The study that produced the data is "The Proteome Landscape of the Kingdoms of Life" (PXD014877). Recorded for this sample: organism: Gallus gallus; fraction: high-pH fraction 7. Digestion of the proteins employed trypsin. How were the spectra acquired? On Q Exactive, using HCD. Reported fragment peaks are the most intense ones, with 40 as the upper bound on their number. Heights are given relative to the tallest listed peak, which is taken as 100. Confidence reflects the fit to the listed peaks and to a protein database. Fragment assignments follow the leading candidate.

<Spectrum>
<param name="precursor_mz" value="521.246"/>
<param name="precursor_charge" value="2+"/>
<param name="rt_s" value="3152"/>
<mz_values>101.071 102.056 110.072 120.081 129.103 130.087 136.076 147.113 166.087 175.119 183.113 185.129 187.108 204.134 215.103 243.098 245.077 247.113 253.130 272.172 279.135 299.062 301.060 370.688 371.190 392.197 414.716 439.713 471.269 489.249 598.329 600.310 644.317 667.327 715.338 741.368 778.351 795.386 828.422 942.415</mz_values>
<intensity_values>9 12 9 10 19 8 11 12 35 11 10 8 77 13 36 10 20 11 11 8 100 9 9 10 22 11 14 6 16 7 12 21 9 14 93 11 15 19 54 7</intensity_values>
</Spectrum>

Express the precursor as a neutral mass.
In daltons, 1040.477, from (m/z − 1.00728) × 2.

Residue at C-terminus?
The residue is lysine (K).

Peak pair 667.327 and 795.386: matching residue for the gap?
Spacing 128.059 -> glutamine (Q), residue mass 128.059.

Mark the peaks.
y1 +K = 147.11; y2 +G = 204.13; y4 +GM = 392.20; y6 +FQ = 667.33; y7 +Q = 795.39; y8 +M[Oxidation] = 942.42; b2 +VM[Oxidation] = 247.11; y1-H2O = 129.10; y1-NH3 = 130.09; y2-NH3 = 187.11; y7-NH3 = 778.35; b2-CH4SO = 183.11; p-CH4SO++ = 489.25; immonium Q = 101.07; immonium F = 120.08

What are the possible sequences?
VM[Oxidation]QFQGMGK [confident, 99%]

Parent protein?
Legumain (LGMN, A0A8V0YSF6, Gallus gallus), residues 280 to 288.

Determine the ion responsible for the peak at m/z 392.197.
m/z 392.197, ion y4, the last 4 residues (GMGK), charge 1+.

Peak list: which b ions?
b2.